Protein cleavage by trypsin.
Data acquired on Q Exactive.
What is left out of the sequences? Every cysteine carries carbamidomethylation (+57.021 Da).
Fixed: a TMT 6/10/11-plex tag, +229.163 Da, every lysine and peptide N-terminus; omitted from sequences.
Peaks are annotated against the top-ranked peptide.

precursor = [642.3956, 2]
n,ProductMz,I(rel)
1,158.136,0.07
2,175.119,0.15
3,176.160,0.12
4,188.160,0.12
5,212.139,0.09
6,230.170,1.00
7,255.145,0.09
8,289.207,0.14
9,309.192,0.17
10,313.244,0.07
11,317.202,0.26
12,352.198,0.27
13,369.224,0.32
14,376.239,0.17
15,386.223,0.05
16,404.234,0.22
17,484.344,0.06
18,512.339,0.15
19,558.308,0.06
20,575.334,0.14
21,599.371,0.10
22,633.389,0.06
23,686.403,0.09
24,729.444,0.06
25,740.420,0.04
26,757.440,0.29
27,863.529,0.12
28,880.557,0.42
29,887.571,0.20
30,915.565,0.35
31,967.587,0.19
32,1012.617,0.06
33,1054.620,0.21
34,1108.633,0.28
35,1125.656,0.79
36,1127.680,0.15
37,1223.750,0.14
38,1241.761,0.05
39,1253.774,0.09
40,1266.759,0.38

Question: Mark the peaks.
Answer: 175.119 (y1), 369.224 (y3), 880.557 (y6), 967.587 (y7), 317.202 (b1), 404.234 (b2), 558.308 (b4), 915.565 (b5), 1012.617 (b6), 255.145 (y2-NH3), 352.198 (y3-NH3), 863.529 (y6-NH3), 386.223 (b2-H2O), 289.207 (a1), 376.239 (a2), 887.571 (a5), 633.389 (prec-H2O++), 512.339 (int(PGK)), 599.371 (int(SPGK)), 230.170 (whole tag)

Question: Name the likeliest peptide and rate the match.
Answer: SSPGKPPR (prob. 0.99)

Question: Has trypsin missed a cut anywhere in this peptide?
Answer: There are none.

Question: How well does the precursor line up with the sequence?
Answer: The calculated m/z is 642.3954, so the error is +0.3 ppm.